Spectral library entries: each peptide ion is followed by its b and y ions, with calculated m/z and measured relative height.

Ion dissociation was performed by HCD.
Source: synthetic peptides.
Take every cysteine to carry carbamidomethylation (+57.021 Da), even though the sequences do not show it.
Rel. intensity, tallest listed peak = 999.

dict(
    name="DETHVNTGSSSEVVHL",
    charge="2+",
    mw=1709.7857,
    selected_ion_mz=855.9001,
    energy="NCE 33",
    peaks=[(132.10, 20, "y1"), (245.08, 60, "b2"), (269.16, 999, "y2"), (368.23, 150, "y3"), (467.30, 40, "y4"), (471.20, 20, "b9²⁺"), (483.18, 500, "b4"), (582.25, 250, "b5"), (622.75, 30, "b12²⁺"), (683.34, 90, "y13²⁺"), (696.29, 90, "b6"), (733.87, 30, "y14²⁺"), (790.35, 40, "b15²⁺"), (854.36, 30, "b8"), (914.46, 40, "y9"), (941.40, 30, "b9"), (1015.51, 40, "y10"), (1129.55, 130, "y11"), (1228.62, 50, "y12"), (1244.50, 90, "b12"), (1343.57, 80, "b13"), (1442.64, 50, "b14")]
)

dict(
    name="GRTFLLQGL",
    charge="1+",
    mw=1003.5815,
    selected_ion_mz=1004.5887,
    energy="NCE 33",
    peaks=[(214.13, 899, "b2"), (315.18, 599, "b3"), (317.18, 599, "y3"), (430.27, 400, "y4"), (462.25, 400, "b4"), (543.35, 200, "y5"), (575.33, 799, "b5"), (688.41, 999, "b6"), (816.47, 999, "b7"), (873.49, 599, "b8")]
)

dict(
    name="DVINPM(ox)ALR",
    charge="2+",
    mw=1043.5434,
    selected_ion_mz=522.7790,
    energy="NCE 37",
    peaks=[(175.12, 278, "y1"), (215.10, 694, "b2"), (288.20, 55, "y2"), (302.17, 472, "y5²⁺"), (328.19, 97, "b3"), (359.19, 28, "y6²⁺"), (359.24, 125, "y3"), (506.28, 69, "y4"), (603.33, 999, "y5"), (717.37, 472, "y6"), (830.46, 208, "y7")]
)

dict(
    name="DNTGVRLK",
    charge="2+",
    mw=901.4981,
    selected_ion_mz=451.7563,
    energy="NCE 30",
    peaks=[(147.11, 220, "y1"), (230.08, 669, "b2"), (260.20, 40, "y2"), (331.12, 70, "b3"), (337.22, 260, "y6²⁺"), (388.15, 20, "b4"), (394.24, 210, "y7²⁺"), (416.30, 190, "y3"), (515.37, 230, "y4"), (572.39, 999, "y5"), (643.32, 80, "b6"), (673.44, 919, "y6"), (756.40, 90, "b7")]
)

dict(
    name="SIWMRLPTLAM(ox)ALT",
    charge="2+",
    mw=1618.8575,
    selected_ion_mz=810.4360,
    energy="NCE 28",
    peaks=[(120.07, 30, "y1"), (201.12, 30, "b2"), (233.15, 90, "y2"), (451.22, 60, "y4"), (493.27, 100, "b8²⁺"), (518.24, 60, "b4"), (522.26, 40, "y5"), (549.81, 140, "b9²⁺"), (585.33, 539, "b10²⁺"), (635.34, 30, "y6"), (658.85, 999, "b11²⁺"), (674.34, 60, "b5"), (694.36, 729, "b12²⁺"), (750.91, 190, "b13²⁺"), (787.43, 519, "b6"), (833.44, 120, "y8"), (884.48, 30, "b7"), (985.53, 120, "b8"), (1098.61, 270, "b9"), (1102.63, 50, "y10"), (1169.65, 280, "b10"), (1316.69, 120, "b11"), (1387.72, 140, "b12")]
)

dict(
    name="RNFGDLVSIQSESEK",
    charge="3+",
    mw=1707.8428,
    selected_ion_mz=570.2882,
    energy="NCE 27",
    peaks=[(147.11, 30, "y1"), (352.18, 50, "b6²⁺"), (354.16, 50, "y6²⁺"), (363.19, 80, "y3"), (401.71, 60, "b7²⁺"), (410.71, 70, "y7²⁺"), (445.23, 110, "b8²⁺"), (454.22, 30, "y8²⁺"), (475.24, 10, "b4"), (492.23, 40, "y4"), (503.76, 30, "y9²⁺"), (579.26, 360, "y5"), (590.27, 509, "b5"), (703.35, 999, "b6"), (707.32, 549, "y6"), (802.42, 350, "b7"), (820.40, 200, "y7"), (889.45, 240, "b8"), (907.44, 849, "y8"), (1002.54, 60, "b9"), (1006.51, 60, "y9")]
)

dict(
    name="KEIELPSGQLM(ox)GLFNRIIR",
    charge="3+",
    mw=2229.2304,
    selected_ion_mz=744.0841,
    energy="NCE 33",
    peaks=[(175.12, 253, "y1"), (258.14, 169, "b2"), (288.20, 24, "y2"), (371.23, 217, "b3"), (401.29, 24, "y3"), (494.81, 12, "y8²⁺"), (500.27, 132, "b4"), (568.32, 36, "y9²⁺"), (613.36, 193, "b5"), (717.41, 84, "y12²⁺"), (760.92, 48, "y13²⁺"), (809.45, 999, "y14²⁺"), (865.99, 241, "y15²⁺"), (930.51, 217, "y16²⁺"), (987.05, 265, "y17²⁺"), (1051.57, 156, "y18²⁺")]
)

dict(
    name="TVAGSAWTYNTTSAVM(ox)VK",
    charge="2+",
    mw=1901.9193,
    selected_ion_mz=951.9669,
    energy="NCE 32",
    peaks=[(147.11, 237, "y1"), (201.12, 774, "b2"), (246.18, 175, "y2"), (272.16, 187, "b3"), (393.22, 624, "y3"), (416.21, 112, "b5"), (487.25, 100, "b6"), (492.29, 337, "y4"), (563.32, 212, "y5"), (650.35, 337, "y6"), (751.40, 300, "y7"), (774.38, 125, "b8"), (852.45, 400, "y8"), (966.49, 649, "y9"), (1129.56, 837, "y10"), (1230.60, 999, "y11"), (1416.68, 774, "y12"), (1487.72, 225, "y13"), (1631.77, 162, "y15"), (1702.81, 112, "y16")]
)

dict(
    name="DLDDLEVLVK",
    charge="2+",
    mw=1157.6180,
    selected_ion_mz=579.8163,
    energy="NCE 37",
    peaks=[(147.11, 539, "y1"), (229.12, 999, "b2"), (246.18, 460, "y2"), (344.15, 579, "b3"), (359.27, 579, "y3"), (458.33, 360, "y4"), (459.17, 150, "b4"), (572.26, 799, "b5"), (587.38, 280, "y5"), (700.46, 230, "y6"), (701.30, 20, "b6"), (815.49, 260, "y7"), (930.51, 549, "y8")]
)

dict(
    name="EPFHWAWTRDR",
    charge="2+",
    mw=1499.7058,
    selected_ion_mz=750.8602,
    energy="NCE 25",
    peaks=[(175.12, 285, "y1"), (511.23, 18, "b4"), (564.28, 54, "y8²⁺"), (637.81, 71, "y9²⁺"), (686.34, 999, "y10²⁺"), (804.41, 18, "y6"), (990.49, 18, "y7"), (1326.60, 214, "b10")]
)

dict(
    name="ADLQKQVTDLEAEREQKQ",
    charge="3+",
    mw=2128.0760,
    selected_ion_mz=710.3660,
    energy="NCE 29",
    peaks=[(147.08, 490, "y1"), (187.07, 230, "b2"), (275.17, 270, "y2"), (300.16, 390, "b3"), (344.69, 60, "y5²⁺"), (403.23, 70, "y3"), (428.21, 310, "b4"), (444.73, 130, "y7²⁺"), (500.26, 310, "b9²⁺"), (509.25, 120, "y8²⁺"), (532.27, 40, "y4"), (556.31, 140, "b5"), (556.80, 90, "b10²⁺"), (565.79, 390, "y9²⁺"), (621.32, 120, "b11²⁺"), (623.31, 80, "y10²⁺"), (673.83, 230, "y11²⁺"), (684.37, 380, "b6"), (688.37, 190, "y5"), (723.37, 330, "y12²⁺"), (783.44, 310, "b7"), (787.39, 569, "y13²⁺"), (799.41, 100, "b14²⁺"), (817.42, 200, "y6"), (851.44, 999, "y14²⁺"), (863.93, 270, "b15²⁺"), (884.48, 90, "b8"), (888.45, 480, "y7"), (915.47, 290, "y15²⁺"), (927.96, 440, "b16²⁺"), (972.01, 100, "y16²⁺"), (992.01, 519, "b17²⁺"), (999.51, 599, "b9"), (1017.50, 340, "y8"), (1112.59, 100, "b10"), (1130.58, 130, "y9"), (1241.64, 50, "b11"), (1245.61, 120, "y10"), (1346.65, 100, "y11"), (1445.72, 70, "y12")]
)

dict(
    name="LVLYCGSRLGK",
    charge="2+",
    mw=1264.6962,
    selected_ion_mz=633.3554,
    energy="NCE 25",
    peaks=[(147.11, 60, "y1"), (204.13, 70, "y2"), (213.16, 539, "b2"), (317.22, 60, "y3"), (326.24, 260, "b3"), (389.21, 40, "y7²⁺"), (470.74, 180, "y8²⁺"), (473.32, 20, "y4"), (489.31, 40, "b4"), (527.28, 999, "y9²⁺"), (560.30, 20, "b10²⁺"), (560.35, 30, "y5"), (576.81, 150, "y10²⁺"), (617.37, 180, "y6"), (649.34, 10, "b5"), (777.40, 400, "y7"), (940.47, 460, "y8"), (949.49, 50, "b8"), (1053.55, 420, "y9"), (1062.58, 50, "b9"), (1119.60, 50, "b10"), (1152.62, 10, "y10")]
)